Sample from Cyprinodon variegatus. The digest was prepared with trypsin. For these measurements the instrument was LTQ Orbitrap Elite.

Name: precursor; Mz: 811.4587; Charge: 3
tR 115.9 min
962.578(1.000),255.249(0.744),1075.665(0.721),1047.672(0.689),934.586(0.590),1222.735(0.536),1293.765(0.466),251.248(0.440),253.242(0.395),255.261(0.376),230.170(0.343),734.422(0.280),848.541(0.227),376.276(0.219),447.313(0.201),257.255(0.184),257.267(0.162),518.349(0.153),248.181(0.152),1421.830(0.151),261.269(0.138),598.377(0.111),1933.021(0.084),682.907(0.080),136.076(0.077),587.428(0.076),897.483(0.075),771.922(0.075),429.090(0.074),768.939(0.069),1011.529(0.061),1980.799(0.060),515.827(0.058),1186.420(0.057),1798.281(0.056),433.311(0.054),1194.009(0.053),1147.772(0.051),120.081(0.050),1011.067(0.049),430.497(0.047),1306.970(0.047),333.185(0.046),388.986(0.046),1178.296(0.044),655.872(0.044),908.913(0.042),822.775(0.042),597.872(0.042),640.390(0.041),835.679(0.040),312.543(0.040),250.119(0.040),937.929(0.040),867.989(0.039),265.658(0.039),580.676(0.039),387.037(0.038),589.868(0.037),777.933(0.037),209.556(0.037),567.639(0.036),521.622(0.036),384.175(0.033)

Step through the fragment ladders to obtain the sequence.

For precursor m/z 811.4587 and charge 3+: neutral mass 2431.354 Da.

y ladder, read from the C-terminal end, beginning with water plus a proton (19.018):
y1 376.276: +357.258 = K(+229.16)
y2 447.313: +71.037 = A
y3 518.349: +71.036 = A
y5 734.422: +216.073 = perhaps D + T, or E + S (order unknown)
y6 897.483: +163.061 = Y
y7 1011.529: +114.046 = N
End of the y ladder to MH+: 1420.83 = an unresolved gap

The b series goes from the N-terminus, and its starting value is a proton (1.007):
b1 587.428: +586.421 = K(+229.16) with the terminal +229.16
b3 848.541: +261.113 = perhaps F + N (order unknown)
b4 962.578: +114.037 = N
b5 1075.665: +113.087 = L/I
b6 1222.735: +147.070 = F
b7 1293.765: +71.030 = A
b? 1421.830: +128.065 = perhaps Q, or A + G (order unknown)

Partial sequence: (+229.16)-K(+229.16)<261.113>NLFA<128.065>NY<216.073>AAK(+229.16). Any L could be I.

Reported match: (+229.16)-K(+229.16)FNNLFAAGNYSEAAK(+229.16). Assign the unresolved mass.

The gap of 261.113 is FN, calculated 261.111.
The gap of 128.065 is AG, calculated 128.059.
The gap of 216.073 is SE, calculated 216.075.
The peptide's calculated mass is 2431.347 Da.

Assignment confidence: 99%
Interpreted peaks: imm(F) 120.081; imm(Y) 136.076; whole tag 230.170; y1 376.276; y2 447.313; y3 518.349; b1 587.428; b8(2+) 682.907; y5 734.422; b3 848.541; y6 897.483; a4 934.586; b4 962.578; y7 1011.529; a5 1047.672; b5 1075.665; b6 1222.735; b7 1293.765; b9 1421.830